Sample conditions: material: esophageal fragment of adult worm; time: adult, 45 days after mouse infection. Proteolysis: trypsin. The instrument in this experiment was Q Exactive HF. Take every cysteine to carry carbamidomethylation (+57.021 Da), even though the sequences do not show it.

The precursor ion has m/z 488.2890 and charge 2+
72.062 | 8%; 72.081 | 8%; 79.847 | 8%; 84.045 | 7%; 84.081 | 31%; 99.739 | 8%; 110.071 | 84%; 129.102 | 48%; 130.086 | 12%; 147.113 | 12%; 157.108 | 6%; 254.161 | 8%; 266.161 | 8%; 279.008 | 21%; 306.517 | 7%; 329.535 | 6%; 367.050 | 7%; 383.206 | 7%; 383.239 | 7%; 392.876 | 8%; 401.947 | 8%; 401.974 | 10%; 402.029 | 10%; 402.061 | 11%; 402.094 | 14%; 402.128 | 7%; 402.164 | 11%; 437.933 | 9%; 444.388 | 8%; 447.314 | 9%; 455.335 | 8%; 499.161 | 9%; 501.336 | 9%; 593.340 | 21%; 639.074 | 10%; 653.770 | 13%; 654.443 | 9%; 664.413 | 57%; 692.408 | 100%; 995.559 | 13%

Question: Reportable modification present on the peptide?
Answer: Modifications to report: none.

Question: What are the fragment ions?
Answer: 147.11 (y1 +K), 383.24 (y3 +VH), 254.16 (b2 +RP), 383.21 (b3 +E), 593.34 (b5 +PI), 692.41 (b6 +V), 129.10 (y1-H2O), 130.09 (y1-NH3), 266.16 (y2-H2O), 664.41 (a6), 72.08 (imm V), 84.05 (imm E-H2O), 84.08 (imm K-NH3), 110.07 (imm H)

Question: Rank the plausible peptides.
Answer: RPEPIVHK
ID confidence: firm, 99%
Lower-ranked matches: n/a

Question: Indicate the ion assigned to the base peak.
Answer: It is b6 at m/z 692.408: the first 6 residues (RPEPIV), charge 1+.

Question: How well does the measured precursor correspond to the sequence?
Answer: m/z (calc) = 488.2904; error = -2.8 ppm.